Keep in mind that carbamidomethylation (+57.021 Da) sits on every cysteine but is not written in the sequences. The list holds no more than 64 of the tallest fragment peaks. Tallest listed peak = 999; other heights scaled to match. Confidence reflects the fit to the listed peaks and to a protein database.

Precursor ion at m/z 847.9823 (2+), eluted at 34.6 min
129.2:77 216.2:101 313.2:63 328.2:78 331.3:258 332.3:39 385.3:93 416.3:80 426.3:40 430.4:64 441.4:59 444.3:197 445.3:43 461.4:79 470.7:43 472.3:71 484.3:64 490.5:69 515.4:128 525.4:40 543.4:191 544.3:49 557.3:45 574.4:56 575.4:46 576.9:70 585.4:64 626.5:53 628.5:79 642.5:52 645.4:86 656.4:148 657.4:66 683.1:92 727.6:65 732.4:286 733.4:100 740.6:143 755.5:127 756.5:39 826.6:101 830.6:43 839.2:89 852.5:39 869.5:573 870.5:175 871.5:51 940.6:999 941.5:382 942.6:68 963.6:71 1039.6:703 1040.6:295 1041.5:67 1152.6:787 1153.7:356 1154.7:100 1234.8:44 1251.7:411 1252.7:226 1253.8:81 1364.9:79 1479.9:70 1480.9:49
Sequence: SKDIVLVAHSALGTQR
How sure: high, 99%
Modifications: none | From protein: Aldo-keto reductase family 1 member C4 (AKR1C4, P17516) | Residues: 208-223 | Taxon: Homo sapiens | Neutral mass: 1693.950 Da
Explained peaks:
216.2  b2
313.2  b3-18
331.3  b3
416.3  a4
444.3  b4
445.3  b4 isotope
461.4  y4
515.4  a5
525.4  b5-18
543.4  b5
544.3  b5 isotope
557.3  y5-17
574.4  y5
576.9  y11(2+)
626.5  y12(2+)
645.4  y6
656.4  b6
657.4  b6 isotope
683.1  y13(2+)
727.6  a7
732.4  y7
733.4  y7 isotope
740.6  y14(2+)
755.5  b7
756.5  b7 isotope
826.6  b8
839.2  precursor-18(2+)
852.5  y8-17
869.5  y8
870.5  y8 isotope
940.6  y9
941.5  y9 isotope
963.6  b9
1039.6  y10
1040.6  y10 isotope
1152.6  y11
1153.7  y11 isotope
1251.7  y12
1252.7  y12 isotope
1479.9  y14
1480.9  y14 isotope

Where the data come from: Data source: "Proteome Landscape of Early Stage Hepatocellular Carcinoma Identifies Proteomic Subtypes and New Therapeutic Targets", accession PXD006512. The sample material stems from Homo sapiens. Digestion enzyme: trypsin. Run on Orbitrap Fusion, fragmented with HCD. Fragment masses are of low resolution, good to about 0.5 m/z.